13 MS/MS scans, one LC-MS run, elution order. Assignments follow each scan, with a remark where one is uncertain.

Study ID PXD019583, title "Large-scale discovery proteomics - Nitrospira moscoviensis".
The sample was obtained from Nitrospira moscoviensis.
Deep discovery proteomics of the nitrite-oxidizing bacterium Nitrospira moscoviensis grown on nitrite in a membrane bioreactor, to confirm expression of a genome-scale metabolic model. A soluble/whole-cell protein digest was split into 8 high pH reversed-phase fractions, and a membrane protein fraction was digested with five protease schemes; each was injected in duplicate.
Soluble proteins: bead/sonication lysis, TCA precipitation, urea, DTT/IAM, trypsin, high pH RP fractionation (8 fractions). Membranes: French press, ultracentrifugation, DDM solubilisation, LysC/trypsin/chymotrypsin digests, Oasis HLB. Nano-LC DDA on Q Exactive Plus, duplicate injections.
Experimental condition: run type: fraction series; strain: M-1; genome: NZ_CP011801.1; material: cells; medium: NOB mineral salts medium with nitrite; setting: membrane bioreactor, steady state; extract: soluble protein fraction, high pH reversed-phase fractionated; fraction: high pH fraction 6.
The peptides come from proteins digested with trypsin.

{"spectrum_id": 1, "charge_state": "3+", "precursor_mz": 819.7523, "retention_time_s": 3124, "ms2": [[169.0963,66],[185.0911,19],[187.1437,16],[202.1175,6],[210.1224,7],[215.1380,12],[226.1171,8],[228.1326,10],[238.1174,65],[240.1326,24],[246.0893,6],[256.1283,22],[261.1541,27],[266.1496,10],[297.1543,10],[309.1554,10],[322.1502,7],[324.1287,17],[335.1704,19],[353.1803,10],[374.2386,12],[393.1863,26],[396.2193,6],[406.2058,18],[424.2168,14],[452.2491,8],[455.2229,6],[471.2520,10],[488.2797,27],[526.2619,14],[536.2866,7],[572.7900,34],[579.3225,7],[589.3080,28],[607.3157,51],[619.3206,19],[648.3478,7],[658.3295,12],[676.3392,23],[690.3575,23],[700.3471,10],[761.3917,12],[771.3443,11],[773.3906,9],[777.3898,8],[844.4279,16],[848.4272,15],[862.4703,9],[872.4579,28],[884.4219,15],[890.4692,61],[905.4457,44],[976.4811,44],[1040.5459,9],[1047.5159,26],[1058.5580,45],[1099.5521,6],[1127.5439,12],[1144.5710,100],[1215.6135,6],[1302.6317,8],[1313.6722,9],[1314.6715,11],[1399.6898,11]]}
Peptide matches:
  LTPSHAPSVPAPSAPAAGSAAMNINK, probability 99%
Mods: none; Calculated mass: 2456.2482 Da; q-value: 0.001; Observed mass: 2456.235 Da
Peak assignments:
- internal AP, 169.0963
- internal PS, 185.0911
- a2, 187.1437
- b2, 215.1380
- internal NI, 228.1326
- internal APS-H2O, 238.1174
- internal APA, 240.1326
- internal MN, 246.0893
- internal APS, 256.1283
- y2, 261.1541
- internal PAP, 266.1496
- internal PAAG, 297.1543
- internal PSH, 322.1502
- internal PAPS, 353.1803
- y3, 374.2386
- internal PSHA, 393.1863
- internal PAPSA, 424.2168
- internal PSVPA, 452.2491
- internal PAAGSA, 455.2229
- y4-NH3, 471.2520
- y4, 488.2797
- y12²⁺, 572.7900
- a6, 579.3225
- b6-H2O, 589.3080
- b6, 607.3157
- y5, 619.3206
- y6, 690.3575
- y15²⁺, 700.3471
- y7, 761.3917
- b8-H2O, 773.3906
- y8, 848.4272
- a9, 862.4703
- b9-H2O, 872.4579
- b9, 890.4692
- y9, 905.4457
- y10, 976.4811
- b11-H2O, 1040.5459
- y11, 1047.5159
- b11, 1058.5580
- y12-NH3, 1127.5439
- y12, 1144.5710
- y13, 1215.6135
- y14, 1302.6317
- b14, 1313.6722
- b14 13C, 1314.6715
- y15, 1399.6898

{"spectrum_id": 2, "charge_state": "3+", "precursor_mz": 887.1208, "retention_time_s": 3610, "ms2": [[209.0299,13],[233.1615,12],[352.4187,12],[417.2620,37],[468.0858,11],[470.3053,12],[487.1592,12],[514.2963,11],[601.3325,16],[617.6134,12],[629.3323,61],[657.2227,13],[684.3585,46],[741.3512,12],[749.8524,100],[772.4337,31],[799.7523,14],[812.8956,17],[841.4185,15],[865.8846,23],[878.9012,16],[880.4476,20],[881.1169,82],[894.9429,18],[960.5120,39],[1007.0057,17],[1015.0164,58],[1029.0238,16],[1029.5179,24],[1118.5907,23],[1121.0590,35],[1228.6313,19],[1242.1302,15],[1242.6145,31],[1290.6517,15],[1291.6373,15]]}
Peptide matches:
  LFRPDQIYAGEHNRPYVPLSER via the M+2 peak, probability 90%
Mods: none; Calculated mass: 2656.3510 Da; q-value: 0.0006; Observed mass: 2658.341 Da (M+2 peak)
Peak assignments:
- b3, 417.2620
- y5, 601.3325
- y11²⁺, 684.3585
- y8, 960.5120
- y17²⁺, 1015.0164
- b17²⁺, 1029.0238
- b17²⁺ 13C, 1029.5179
- y19²⁺, 1121.0590
- b21²⁺, 1242.1302
- b11, 1290.6517

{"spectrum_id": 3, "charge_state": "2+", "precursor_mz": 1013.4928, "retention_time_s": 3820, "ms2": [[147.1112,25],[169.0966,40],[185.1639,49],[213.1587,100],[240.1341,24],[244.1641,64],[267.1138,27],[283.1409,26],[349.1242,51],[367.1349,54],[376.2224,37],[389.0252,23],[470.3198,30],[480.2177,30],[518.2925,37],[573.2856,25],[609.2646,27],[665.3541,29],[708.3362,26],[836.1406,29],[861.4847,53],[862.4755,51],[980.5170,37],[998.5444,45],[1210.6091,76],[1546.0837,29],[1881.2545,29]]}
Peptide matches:
  VLYMSGYPDHPVFSQGVK via the M+2 peak, probability 90%
Mods: none; Calculated mass: 2022.9873 Da; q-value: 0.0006; Observed mass: 2024.971 Da (M+2 peak)
Peak assignments:
- y1, 147.1112
- a2, 185.1639
- b2, 213.1587
- b3, 376.2224
- y5, 518.2925
- y6, 665.3541
- y8, 861.4847
- y9-H2O, 980.5170
- y9, 998.5444
- y11, 1210.6091

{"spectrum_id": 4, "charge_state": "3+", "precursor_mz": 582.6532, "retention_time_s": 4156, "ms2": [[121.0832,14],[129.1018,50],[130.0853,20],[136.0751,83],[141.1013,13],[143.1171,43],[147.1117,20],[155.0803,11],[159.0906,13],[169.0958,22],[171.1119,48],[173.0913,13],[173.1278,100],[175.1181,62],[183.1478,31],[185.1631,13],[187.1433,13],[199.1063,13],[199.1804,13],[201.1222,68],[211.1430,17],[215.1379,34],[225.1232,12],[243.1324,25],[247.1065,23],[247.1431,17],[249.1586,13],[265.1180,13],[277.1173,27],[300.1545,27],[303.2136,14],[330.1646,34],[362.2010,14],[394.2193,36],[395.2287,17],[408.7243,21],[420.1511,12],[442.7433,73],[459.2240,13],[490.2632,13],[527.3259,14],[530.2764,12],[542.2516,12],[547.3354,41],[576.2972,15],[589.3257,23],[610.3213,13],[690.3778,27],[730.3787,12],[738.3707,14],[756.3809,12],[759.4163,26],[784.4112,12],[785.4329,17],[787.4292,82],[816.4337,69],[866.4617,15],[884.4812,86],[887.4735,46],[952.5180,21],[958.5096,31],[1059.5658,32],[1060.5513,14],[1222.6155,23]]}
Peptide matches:
  SLEFVATLPPTVQSQK via the M+1 peak, probability 99%
Mods: none; Calculated mass: 1743.9407 Da; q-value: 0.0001; Observed mass: 1744.938 Da (M+1 peak)
Peak assignments:
- y1-H2O, 129.1018
- y1-NH3, 130.0853
- y1, 147.1117
- y3-NH3²⁺, 173.0913
- a2, 173.1278
- b2, 201.1222
- b3, 330.1646
- y3, 362.2010
- y7²⁺, 394.2193
- internal PPTV, 395.2287
- y8²⁺, 442.7433
- b4-H2O, 459.2240
- y4, 490.2632
- b5, 576.2972
- y5, 589.3257
- y6, 690.3778
- b7-H2O, 730.3787
- y7, 787.4292
- y8-H2O, 866.4617
- y8, 884.4812
- b9, 958.5096

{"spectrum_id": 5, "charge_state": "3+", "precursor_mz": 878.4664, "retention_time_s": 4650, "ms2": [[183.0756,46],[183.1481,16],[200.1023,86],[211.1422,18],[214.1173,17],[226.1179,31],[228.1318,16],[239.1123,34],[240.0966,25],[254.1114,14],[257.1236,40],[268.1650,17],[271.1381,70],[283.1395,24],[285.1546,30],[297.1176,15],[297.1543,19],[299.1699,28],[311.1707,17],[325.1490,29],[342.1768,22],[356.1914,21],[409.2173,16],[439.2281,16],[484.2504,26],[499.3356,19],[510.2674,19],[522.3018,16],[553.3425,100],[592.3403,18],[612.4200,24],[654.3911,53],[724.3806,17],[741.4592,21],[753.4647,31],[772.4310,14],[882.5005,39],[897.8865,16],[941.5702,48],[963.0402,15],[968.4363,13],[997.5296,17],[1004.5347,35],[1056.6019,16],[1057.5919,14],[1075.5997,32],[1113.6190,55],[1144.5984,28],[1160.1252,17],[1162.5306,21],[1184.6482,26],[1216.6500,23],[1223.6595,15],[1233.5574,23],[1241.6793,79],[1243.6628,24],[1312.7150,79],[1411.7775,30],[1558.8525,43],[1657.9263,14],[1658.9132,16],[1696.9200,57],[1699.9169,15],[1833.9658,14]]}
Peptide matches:
  AQAAAAAATAHPLSGVVFDEVTPPLAR via the M+2 peak, probability 99%
Mods: none; Calculated mass: 2630.3816 Da; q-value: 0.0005; Observed mass: 2632.377 Da (M+2 peak)
Peak assignments:
- b2-NH3, 183.0756
- b2, 200.1023
- internal AAA, 214.1173
- b3-NH3, 254.1114
- b3, 271.1381
- internal AAAA, 285.1546
- b4-NH3, 325.1490
- b4, 342.1768
- b6, 484.2504
- y5, 553.3425
- y6, 654.3911
- y7, 753.4647
- y8, 882.5005
- y9, 997.5296
- y10, 1144.5984
- y25²⁺, 1216.6500
- y11, 1243.6628
- y16, 1696.9200
- y17, 1833.9658

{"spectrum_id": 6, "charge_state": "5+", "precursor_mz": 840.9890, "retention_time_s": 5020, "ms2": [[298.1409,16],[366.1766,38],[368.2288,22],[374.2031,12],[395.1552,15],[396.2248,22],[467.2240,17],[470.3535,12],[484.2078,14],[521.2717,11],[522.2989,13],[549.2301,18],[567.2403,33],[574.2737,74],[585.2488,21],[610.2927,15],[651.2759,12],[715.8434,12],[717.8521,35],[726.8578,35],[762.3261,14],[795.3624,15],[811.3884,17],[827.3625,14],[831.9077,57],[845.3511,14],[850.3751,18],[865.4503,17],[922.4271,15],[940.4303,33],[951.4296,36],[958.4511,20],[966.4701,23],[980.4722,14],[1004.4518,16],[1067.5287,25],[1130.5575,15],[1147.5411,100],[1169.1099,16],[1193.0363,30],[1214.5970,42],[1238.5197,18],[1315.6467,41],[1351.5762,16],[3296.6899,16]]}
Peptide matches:
  EGPEATPYLPNAIFTTNPYC(cam)RPDDYGIPVTAQHHDDK via the M+1 peak, probability 60%
  EGPEATPYLPN(deam)AIFTTNPYC(cam)RPDDYGIPVTAQHHDDK, probability 15%
  EGPEATPYLPNAIFTTN(deam)PYC(cam)RPDDYGIPVTAQHHDDK, probability 15%
Observed mass: 4199.909 Da (M+1 peak)
Peak assignments (best match):
- internal PEA, 298.1409
- internal PYL, 374.2031
- b4-H2O, 395.1552
- internal LPNA, 396.2248
- b5, 484.2078
- b6-H2O, 567.2403
- y10²⁺, 574.2737
- b6, 585.2488
- y5, 651.2759
- y6-NH3, 762.3261
- y20³⁺, 795.3624
- b8-H2O, 827.3625
- b8, 845.3511
- y7, 850.3751
- b9-H2O, 940.4303
- y8, 951.4296
- b9, 958.4511
- y10, 1147.5411

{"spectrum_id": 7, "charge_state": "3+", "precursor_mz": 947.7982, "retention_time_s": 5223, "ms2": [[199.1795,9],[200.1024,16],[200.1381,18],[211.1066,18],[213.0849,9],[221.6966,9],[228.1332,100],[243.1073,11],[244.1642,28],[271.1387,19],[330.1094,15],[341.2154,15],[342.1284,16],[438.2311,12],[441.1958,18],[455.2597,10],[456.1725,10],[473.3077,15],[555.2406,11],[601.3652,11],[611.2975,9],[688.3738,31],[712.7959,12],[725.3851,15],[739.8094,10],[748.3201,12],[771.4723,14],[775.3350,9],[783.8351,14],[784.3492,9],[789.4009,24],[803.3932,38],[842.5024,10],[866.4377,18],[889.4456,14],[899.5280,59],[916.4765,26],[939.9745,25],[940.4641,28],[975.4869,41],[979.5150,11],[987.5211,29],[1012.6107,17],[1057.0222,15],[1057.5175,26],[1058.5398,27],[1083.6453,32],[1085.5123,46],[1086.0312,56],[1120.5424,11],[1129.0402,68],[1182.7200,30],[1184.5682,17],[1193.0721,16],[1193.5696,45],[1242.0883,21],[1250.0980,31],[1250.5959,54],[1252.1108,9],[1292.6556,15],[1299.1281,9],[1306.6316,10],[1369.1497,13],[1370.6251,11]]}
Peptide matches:
  LNLNQSGYATAEERPTYEAIMAQLR via the M+2 peak, probability 65%
  LNLNQ(deam)SGYATAEERPTYEAIMAQLR via the M+1 peak, probability 20%
  LNLN(deam)QSGYATAEERPTYEAIMAQLR via the M+1 peak, probability 5%
Observed mass: 2840.373 Da (M+2 peak)
Peak assignments (best match):
- a2, 200.1381
- b2-NH3, 211.1066
- b2, 228.1332
- b3, 341.2154
- b4-NH3, 438.2311
- b4, 455.2597
- y13²⁺, 789.4009
- y15²⁺, 889.4456
- y16²⁺, 939.9745
- y17²⁺, 975.4869
- y18²⁺, 1057.0222
- y18²⁺ 13C, 1057.5175
- y19²⁺, 1085.5123
- y20-NH3²⁺, 1120.5424
- y20²⁺, 1129.0402
- y21-NH3²⁺, 1184.5682
- y21²⁺, 1193.0721
- y21²⁺ 13C, 1193.5696
- y22²⁺, 1250.0980
- y22²⁺ 13C, 1250.5959
- y11, 1292.6556
- y23²⁺, 1306.6316

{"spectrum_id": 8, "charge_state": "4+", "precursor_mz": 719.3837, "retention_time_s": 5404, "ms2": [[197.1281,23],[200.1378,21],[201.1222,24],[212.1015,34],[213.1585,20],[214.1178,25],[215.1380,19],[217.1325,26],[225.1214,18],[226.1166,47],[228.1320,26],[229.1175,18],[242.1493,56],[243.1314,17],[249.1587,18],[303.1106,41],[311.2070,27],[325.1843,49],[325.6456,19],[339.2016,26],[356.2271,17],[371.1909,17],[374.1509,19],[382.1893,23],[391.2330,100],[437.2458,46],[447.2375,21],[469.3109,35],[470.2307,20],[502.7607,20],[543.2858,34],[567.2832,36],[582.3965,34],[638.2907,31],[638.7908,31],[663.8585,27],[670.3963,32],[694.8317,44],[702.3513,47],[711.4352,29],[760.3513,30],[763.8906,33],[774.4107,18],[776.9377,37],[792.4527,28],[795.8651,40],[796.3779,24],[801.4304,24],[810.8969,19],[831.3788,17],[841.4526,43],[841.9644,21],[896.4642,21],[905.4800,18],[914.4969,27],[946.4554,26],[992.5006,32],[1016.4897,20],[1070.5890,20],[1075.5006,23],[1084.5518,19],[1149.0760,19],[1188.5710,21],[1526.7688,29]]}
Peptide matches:
  STPQESHALLQEILQIPDQAELTRR via the M+1 peak, probability 90%
Mods: none; Calculated mass: 2872.5043 Da; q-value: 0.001; Observed mass: 2873.506 Da (M+1 peak)
Peak assignments:
- y7²⁺, 437.2458
- y9²⁺, 543.2858
- y11²⁺, 663.8585
- b14²⁺, 774.4107
- y13²⁺, 776.9377
- y14²⁺, 841.4526
- y15²⁺, 905.4800
- b18-NH3²⁺, 992.5006

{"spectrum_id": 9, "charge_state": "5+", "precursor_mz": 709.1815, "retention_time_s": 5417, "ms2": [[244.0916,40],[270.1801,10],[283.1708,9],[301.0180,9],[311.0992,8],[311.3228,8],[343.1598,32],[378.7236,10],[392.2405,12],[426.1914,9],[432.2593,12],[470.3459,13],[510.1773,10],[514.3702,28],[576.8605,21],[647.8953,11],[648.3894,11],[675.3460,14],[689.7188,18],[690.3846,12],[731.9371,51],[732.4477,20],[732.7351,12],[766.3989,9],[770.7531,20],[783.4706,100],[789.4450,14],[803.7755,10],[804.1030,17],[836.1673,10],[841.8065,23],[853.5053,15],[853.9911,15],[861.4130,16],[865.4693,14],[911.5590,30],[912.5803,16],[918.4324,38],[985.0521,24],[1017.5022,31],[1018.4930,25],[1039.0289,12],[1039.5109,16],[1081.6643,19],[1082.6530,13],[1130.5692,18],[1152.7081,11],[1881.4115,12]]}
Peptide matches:
  KFGVNEGEGVLVNEVFDKDPAAAAGIKPGDIIIR via the M+3 peak, probability 80%
  KFGVNEGEGVLVN(deam)EVFDKDPAAAAGIKPGDIIIR via the M+2 peak, probability 20%
Observed mass: 3540.871 Da (M+3 peak)
Peak assignments (best match):
- internal NE, 244.0916
- internal GVL, 270.1801
- internal VNE, 343.1598
- y7²⁺, 392.2405
- b4, 432.2593
- y4, 514.3702
- y11²⁺, 576.8605
- y13²⁺, 647.8953
- b6, 675.3460
- y20³⁺, 689.7188
- y15²⁺, 731.9371
- y21³⁺, 732.7351
- y22³⁺, 770.7531
- y7, 783.4706
- y16²⁺, 789.4450
- y23³⁺, 803.7755
- y23³⁺ 13C, 804.1030
- y17²⁺, 853.5053
- b8, 861.4130
- y8, 911.5590
- b9, 918.4324
- b10, 1017.5022
- b19²⁺, 1039.0289
- y10, 1081.6643
- b11, 1130.5692
- y11, 1152.7081

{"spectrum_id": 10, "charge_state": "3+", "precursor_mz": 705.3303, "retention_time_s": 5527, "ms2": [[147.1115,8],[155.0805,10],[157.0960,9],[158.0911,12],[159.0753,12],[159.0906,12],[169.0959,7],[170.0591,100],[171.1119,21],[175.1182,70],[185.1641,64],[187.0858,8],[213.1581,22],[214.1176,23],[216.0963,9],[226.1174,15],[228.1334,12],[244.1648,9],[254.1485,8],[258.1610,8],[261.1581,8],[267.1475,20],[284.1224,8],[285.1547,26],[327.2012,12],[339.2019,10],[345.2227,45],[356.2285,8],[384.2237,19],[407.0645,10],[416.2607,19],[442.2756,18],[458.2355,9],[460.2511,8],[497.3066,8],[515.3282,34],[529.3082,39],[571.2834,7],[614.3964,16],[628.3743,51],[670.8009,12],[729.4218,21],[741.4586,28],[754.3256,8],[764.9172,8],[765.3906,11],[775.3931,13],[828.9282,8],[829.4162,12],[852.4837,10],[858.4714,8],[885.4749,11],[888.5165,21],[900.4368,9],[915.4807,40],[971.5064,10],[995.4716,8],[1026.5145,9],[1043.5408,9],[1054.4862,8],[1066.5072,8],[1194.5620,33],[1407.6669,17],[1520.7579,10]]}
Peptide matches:
  FFGEC(cam)LMNAQGEDVVAGIR via the M+1 peak, probability 98%
Mods: carbamidomethylation on C5; Calculated mass: 2111.9768 Da; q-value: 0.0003; Observed mass: 2112.969 Da (M+1 peak)
Peak assignments:
- y1-NH3, 158.0911
- y1, 175.1182
- internal VAG, 228.1334
- a2, 267.1475
- internal VVAG, 327.2012
- y3, 345.2227
- y4, 416.2607
- y5, 515.3282
- y6, 614.3964
- y7, 729.4218
- b6, 754.3256
- y8, 858.4714
- y9, 915.4807
- y10-NH3, 1026.5145
- y10, 1043.5408

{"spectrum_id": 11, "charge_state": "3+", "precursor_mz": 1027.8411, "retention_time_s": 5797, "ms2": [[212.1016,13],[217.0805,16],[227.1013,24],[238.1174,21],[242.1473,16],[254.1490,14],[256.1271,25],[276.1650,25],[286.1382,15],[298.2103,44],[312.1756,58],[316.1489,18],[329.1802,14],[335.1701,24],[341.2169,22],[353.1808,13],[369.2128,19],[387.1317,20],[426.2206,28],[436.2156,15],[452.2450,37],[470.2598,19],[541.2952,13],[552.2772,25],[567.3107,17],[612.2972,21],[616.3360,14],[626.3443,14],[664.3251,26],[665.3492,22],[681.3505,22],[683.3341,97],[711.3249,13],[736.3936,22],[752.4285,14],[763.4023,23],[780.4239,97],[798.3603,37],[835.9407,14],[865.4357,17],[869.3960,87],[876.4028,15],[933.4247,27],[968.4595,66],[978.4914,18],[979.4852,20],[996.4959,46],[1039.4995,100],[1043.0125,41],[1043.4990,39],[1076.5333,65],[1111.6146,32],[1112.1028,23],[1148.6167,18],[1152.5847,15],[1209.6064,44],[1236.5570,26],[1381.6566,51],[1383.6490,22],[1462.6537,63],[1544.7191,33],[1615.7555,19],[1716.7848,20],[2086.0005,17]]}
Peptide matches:
  TDPGPTTLNVPTGITAYGDGLAVADAWNHR via the M+1 peak, probability 99%
Mods: none; Calculated mass: 3079.4999 Da; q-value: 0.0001; Observed mass: 3080.501 Da (M+1 peak)
Peak assignments:
- b2, 217.0805
- internal GPT-H2O, 238.1174
- internal GLA, 242.1473
- internal GPT, 256.1271
- a3, 286.1382
- y2, 312.1756
- internal TLN, 329.1802
- internal GLAV, 341.2169
- internal PGPT, 353.1808
- internal PTGI, 369.2128
- y3, 426.2206
- internal PTGIT, 470.2598
- internal PTGITA, 541.2952
- internal PGPTTL, 567.3107
- y4, 612.2972
- internal PTTLNV, 626.3443
- y5, 683.3341
- y6, 798.3603
- y7, 869.3960
- y8, 968.4595
- b10-H2O, 978.4914
- b10, 996.4959
- y9, 1039.4995
- y20²⁺, 1043.0125
- y10, 1152.5847
- y11, 1209.6064
- y13, 1381.6566
- y14, 1544.7191
- y15, 1615.7555
- y16, 1716.7848

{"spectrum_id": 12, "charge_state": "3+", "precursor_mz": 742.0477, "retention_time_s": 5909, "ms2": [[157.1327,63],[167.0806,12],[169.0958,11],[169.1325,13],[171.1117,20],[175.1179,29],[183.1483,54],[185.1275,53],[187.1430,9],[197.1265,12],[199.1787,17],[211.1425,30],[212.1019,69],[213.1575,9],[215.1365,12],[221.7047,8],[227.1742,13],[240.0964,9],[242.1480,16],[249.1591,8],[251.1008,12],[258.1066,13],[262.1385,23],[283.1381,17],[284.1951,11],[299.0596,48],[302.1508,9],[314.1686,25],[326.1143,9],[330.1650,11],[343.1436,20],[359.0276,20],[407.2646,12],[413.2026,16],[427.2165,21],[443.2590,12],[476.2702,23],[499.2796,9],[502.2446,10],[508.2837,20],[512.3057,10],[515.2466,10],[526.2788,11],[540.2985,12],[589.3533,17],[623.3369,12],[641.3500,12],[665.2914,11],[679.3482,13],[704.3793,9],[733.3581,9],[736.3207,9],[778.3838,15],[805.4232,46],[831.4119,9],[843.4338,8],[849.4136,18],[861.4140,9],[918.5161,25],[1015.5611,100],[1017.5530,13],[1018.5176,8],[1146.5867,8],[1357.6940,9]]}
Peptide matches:
  ALEYMGLAPNM(ox)PITDITIDK via the M+2 peak, probability 85%
Mods: oxidation on M11; Calculated mass: 2221.1010 Da; Observed mass: 2223.121 Da (M+2 peak)
Peak assignments:
- a2, 157.1327
- b2, 185.1275
- internal GLA, 242.1480
- y2, 262.1385
- internal APN, 283.1381
- internal MGL, 302.1508
- b3, 314.1686
- internal ITD, 330.1650
- internal PITD, 427.2165
- y4, 476.2702
- y9-H2O²⁺, 499.2796
- y9²⁺, 508.2837
- internal PITDI, 540.2985
- y5, 589.3533
- internal PITDIT, 641.3500
- b6, 665.2914
- y6, 704.3793
- b7, 778.3838
- y7, 805.4232
- b8-H2O, 831.4119
- b8, 849.4136
- y8, 918.5161
- y9, 1015.5611

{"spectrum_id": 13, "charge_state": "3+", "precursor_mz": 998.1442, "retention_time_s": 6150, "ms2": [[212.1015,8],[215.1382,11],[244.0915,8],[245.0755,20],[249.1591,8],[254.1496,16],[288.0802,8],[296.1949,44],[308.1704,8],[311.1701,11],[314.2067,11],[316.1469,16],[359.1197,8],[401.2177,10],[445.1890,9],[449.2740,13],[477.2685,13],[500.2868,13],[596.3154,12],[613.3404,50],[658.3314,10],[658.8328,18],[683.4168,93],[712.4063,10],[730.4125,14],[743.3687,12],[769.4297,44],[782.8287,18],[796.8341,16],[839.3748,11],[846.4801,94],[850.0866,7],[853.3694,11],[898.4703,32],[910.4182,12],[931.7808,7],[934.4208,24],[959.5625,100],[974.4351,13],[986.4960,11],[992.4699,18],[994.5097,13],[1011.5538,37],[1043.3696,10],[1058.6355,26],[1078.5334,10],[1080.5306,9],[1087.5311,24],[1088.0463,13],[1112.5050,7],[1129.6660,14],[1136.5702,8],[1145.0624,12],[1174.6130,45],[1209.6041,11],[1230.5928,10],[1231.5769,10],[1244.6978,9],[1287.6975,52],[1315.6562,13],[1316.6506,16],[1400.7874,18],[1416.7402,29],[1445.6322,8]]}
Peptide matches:
  SIDEMKDADELIGHILYLEGVPNVQR with a calcium ion in place of two protons (+37.947 Da) (unlocalised), probability 90%
Observed mass: 2991.411 Da
Peak assignments:
- internal GVP, 254.1496
- internal IGH, 308.1704
- internal VPN, 311.1701
- b3, 316.1469
- b4, 445.1890
- y5-NH3, 596.3154
- y5, 613.3404
- y6, 712.4063
- y7, 769.4297
- b14²⁺, 796.8341
- b15²⁺, 853.3694
- y8, 898.4703
- parent-NH3³⁺, 992.4699
- y17²⁺, 994.5097
- y9, 1011.5538
- y19-H2O²⁺, 1078.5334
- y19²⁺, 1087.5311
- b19²⁺, 1112.5050
- y20²⁺, 1145.0624
- y10, 1174.6130
- y11, 1287.6975
- y12, 1400.7874